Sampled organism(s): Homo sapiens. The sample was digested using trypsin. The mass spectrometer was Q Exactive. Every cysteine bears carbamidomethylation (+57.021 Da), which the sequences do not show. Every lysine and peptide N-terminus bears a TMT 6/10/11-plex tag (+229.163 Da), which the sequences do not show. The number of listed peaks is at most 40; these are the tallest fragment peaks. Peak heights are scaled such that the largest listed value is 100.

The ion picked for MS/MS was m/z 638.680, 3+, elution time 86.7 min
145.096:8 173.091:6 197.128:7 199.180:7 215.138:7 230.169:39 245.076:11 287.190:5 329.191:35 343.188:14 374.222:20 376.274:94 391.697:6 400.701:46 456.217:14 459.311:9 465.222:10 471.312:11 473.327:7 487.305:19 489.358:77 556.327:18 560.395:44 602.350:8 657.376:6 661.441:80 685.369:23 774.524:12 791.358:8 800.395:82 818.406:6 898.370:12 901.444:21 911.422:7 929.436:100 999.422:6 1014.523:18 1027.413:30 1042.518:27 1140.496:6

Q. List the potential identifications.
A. GSIS(+79.97)EDELITAIK - 99%

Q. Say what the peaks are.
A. y1 376.274 | y2 489.358 | y3 560.395 | y4 661.441 | y5 774.524 | b1 287.190 | b2 374.222 | b3 487.305 | b6 898.370 | b7 1027.413 | b8 1140.496 | b4-98 556.327 | b5-98 685.369 | b6-98 800.395 | b7-98 929.436 | b8-98 1042.518 | a3 459.311 | a7 999.422 | internal TA-28 145.096 | internal TA 173.091 | internal IT-18 197.128 | internal IT 215.138 | internal ED 245.076 | whole tag 230.169

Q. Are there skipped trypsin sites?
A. Count: 0.

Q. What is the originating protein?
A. Reticulon-1 (RTN1, Q16799), residues 349 to 361.